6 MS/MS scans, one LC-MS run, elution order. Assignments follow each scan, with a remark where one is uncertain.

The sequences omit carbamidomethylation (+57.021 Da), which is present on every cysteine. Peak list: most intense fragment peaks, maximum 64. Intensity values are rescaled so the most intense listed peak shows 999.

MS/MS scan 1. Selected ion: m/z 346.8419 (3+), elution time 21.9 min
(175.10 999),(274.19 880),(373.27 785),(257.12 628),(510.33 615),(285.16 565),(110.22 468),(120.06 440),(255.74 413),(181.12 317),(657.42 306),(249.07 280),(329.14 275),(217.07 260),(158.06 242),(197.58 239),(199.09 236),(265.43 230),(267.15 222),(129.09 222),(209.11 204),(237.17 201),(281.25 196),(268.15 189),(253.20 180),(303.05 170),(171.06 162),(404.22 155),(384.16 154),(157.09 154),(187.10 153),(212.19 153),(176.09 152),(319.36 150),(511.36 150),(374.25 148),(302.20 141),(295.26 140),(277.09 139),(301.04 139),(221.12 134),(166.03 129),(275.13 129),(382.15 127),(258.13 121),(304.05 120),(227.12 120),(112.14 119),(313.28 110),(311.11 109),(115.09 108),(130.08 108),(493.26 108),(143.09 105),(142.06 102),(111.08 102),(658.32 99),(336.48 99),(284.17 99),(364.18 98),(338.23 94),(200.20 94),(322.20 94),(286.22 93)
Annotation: 175.10 [y1] | 274.19 [y2] | 373.27 [y3] | 510.33 [y4] | 255.74 [y4^2] | 657.42 [y5] | 329.14 [y5^2] | 382.15 [b3] | 157.09 [y1-H2O] | 158.06 [y1-NH3] | 227.12 [b2-H2O] | 364.18 [b3-H2O] | 217.07 [a2] | 110.22 [immonium H] | 120.06 [immonium F] | 374.25 [y3+i] | 511.36 [y4+i] | 658.32 [y5+i]
Candidate: DEHFHVVR
P(correct): 80%
Could also be: none close

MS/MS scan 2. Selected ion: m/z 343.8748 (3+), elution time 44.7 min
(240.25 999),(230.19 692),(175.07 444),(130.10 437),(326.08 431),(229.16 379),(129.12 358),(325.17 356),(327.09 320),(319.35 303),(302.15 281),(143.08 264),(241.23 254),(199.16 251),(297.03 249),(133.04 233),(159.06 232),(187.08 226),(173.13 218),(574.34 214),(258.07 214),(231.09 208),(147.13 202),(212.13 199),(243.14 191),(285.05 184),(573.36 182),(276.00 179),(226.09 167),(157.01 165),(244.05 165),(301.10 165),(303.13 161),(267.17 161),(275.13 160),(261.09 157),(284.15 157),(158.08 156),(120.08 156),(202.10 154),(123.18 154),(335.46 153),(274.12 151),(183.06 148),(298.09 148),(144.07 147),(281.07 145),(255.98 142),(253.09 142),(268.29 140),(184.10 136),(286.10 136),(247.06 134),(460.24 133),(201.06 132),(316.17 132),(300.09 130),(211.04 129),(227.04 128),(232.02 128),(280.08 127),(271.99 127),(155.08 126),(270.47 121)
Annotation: -
Candidate: no reliable match

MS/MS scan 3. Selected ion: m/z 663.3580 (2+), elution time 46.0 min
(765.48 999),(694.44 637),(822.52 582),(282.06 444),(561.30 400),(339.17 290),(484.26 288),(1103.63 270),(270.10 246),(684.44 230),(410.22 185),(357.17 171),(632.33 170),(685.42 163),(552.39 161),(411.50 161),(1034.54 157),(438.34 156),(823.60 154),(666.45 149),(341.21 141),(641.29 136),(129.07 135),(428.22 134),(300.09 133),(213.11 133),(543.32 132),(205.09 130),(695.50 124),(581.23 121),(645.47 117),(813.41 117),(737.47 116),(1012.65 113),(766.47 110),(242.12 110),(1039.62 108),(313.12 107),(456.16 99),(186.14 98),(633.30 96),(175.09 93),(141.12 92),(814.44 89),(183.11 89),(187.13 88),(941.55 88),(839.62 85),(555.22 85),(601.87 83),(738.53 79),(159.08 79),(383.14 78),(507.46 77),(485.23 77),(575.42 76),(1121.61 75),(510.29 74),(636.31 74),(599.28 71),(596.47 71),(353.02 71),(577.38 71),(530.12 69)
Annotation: 205.09 [y2] | 561.30 [y6] | 632.33 [y7] | 484.26 [b4] | 581.23 [b5] | 694.44 [b6] | 765.48 [b7] | 822.52 [b8] | 1034.54 [b10] | 1121.61 [b11] | 1103.63 [b11-H2O] | 666.45 [a6] | 737.47 [a7] | 485.23 [b4+i] | 695.50 [b6+i] | 766.47 [b7+i] | 823.60 [b8+i]
Candidate: VRVEPIAGPDSVS
P(correct): 90%
Could also be: none close
Theoretical neutral mass: 1324.6987 Da
Precursor error: +2.1 ppm
Share of listed intensity explained: 44%
Residues the ladder does not order: V1-E4, P9-D10, V12-S13

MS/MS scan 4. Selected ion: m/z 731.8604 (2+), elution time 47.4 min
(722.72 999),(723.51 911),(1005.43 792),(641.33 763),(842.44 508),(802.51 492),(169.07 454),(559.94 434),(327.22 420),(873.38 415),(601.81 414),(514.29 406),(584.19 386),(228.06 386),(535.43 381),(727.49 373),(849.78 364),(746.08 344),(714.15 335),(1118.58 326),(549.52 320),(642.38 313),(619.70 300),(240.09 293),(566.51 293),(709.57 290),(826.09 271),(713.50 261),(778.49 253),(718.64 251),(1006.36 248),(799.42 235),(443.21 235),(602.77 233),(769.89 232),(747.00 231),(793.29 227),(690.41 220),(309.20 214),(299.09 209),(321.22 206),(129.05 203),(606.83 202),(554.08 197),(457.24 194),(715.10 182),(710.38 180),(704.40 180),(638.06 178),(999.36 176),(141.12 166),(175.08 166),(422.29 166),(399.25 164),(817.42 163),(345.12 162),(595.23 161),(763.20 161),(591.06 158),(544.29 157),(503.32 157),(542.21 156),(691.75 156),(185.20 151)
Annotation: 175.08 [y1] | 443.21 [y3] | 514.29 [y4] | 727.49 [y6] | 842.44 [y7] | 1005.43 [y8] | 503.32 [y8^2] | 1118.58 [y9] | 559.94 [y9^2] | 345.12 [b4] | 228.06 [b3-H2O] | 327.22 [b4-H2O] | 722.72 [parent-H2O^2] | 1006.36 [y8+i]
Candidate: GSTVLYDNVAHMR
P(correct): 95%
Could also be: none close
Theoretical neutral mass: 1461.7034 Da
Precursor error: +1.9 ppm
Share of listed intensity explained: 29%
Residues the ladder does not order: G1-V4, N8-V9, H11-M12

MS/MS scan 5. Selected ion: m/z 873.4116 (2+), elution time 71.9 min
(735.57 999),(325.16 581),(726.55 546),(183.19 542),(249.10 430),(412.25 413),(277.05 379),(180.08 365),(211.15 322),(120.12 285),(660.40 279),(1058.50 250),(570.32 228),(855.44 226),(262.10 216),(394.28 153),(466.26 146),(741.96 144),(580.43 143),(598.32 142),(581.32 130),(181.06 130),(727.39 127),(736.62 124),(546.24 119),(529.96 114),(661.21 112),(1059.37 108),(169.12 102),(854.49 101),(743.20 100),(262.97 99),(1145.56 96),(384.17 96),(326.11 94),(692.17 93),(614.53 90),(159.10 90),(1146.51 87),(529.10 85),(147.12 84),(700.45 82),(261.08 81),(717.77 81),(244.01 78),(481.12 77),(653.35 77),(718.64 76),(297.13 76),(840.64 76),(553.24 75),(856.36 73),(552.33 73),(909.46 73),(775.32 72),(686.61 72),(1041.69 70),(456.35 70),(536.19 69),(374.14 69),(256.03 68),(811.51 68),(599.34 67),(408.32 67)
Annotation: 147.12 [y1] | 262.10 [y2] | 546.24 [y5] | 660.40 [y6] | 775.32 [y7] | 1058.50 [y9] | 529.96 [y9^2] | 1145.56 [y10] | 735.57 [y13^2] | 277.05 [b2] | 374.14 [b3] | 244.01 [y2-H2O] | 855.44 [y8-NH3] | 726.55 [y13-H2O^2] | 249.10 [a2] | 159.10 [immonium W] | 661.21 [y6+i] | 1059.37 [y9+i] | 1146.51 [y10+i]
Candidate: FEPLNSWPDNGNLDK
P(correct): 98%
Could also be: none close
Theoretical neutral mass: 1744.8057 Da
Precursor error: +1.7 ppm
Share of listed intensity explained: 41%
Residues the ladder does not order: F1-E2, L4-N5, W7-P8, G11-L13

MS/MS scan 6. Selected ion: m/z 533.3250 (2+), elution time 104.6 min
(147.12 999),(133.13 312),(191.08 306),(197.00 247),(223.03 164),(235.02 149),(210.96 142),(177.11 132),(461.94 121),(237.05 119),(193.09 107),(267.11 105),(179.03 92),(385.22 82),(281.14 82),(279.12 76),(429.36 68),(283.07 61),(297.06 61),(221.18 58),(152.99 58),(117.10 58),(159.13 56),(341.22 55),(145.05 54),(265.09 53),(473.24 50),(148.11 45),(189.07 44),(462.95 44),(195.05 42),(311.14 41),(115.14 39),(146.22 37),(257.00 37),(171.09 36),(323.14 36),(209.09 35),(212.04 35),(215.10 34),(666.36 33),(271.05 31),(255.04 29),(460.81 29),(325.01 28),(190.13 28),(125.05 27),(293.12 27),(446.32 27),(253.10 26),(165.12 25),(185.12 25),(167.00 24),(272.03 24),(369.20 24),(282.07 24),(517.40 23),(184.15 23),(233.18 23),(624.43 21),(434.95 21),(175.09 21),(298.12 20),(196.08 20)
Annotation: -
Candidate: unknown

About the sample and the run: Species in the dataset: Rhizobium sp. Leaf68 and Sphingomonas sp. Leaf257. The protease here was trypsin. The measurements used Orbitrap Fusion as the mass spectrometer and HCD for fragmentation. Low-resolution MS/MS; allow 0.5 m/z on fragment masses.